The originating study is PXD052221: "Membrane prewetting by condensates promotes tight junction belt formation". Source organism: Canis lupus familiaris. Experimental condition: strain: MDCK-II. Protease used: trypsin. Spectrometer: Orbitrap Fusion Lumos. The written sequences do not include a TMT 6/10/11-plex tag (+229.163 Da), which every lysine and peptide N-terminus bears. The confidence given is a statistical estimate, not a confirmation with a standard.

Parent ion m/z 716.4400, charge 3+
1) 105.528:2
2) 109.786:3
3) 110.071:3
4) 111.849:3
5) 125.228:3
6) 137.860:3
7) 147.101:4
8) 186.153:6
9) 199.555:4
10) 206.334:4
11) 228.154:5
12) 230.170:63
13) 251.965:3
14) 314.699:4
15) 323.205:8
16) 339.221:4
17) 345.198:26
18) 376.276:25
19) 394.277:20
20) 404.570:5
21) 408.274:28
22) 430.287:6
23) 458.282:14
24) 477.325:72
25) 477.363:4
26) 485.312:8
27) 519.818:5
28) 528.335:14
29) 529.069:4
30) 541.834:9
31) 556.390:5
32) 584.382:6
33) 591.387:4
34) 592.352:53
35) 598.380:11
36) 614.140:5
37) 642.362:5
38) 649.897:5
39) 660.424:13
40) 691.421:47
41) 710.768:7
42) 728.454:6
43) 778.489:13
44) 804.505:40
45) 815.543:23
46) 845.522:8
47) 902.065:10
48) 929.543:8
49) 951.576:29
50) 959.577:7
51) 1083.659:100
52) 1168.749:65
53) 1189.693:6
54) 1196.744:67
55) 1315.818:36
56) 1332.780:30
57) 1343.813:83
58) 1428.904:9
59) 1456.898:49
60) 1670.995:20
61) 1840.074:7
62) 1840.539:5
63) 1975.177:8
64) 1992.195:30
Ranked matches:
1. DLKPGNIFLVDTK, probability 99%
Calculated mass: 2146.2970 Da
Matched intensity: 79%
Bond coverage: 11 of 12
Precursor neutral mass: 2146.298 Da
Residues the ladder does not order: P4-G5
Fragment matches: 230.170 -> tag ion | 345.198 -> b1+ | 376.276 -> y1+ | 408.274 -> b3++ | 430.287 -> a2+ | 458.282 -> b2+ | 477.325 -> y2+ | 485.312 -> b5++ | 592.352 -> y3+ | 642.362 -> int(PGNIFL) | 691.421 -> y4+ | 710.768 -> p-NH3+++ | 778.489 -> b10++ | 804.505 -> y5+ | 815.543 -> b3+ | 845.522 -> y11++ | 902.065 -> y12++ | 951.576 -> y6+ | 1083.659 -> b6+ | 1168.749 -> a7+ | 1196.744 -> b7+ | 1315.818 -> a8+ | 1332.780 -> y10+ | 1343.813 -> b8+ | 1428.904 -> a9+ | 1456.898 -> b9+ | 1670.995 -> b11+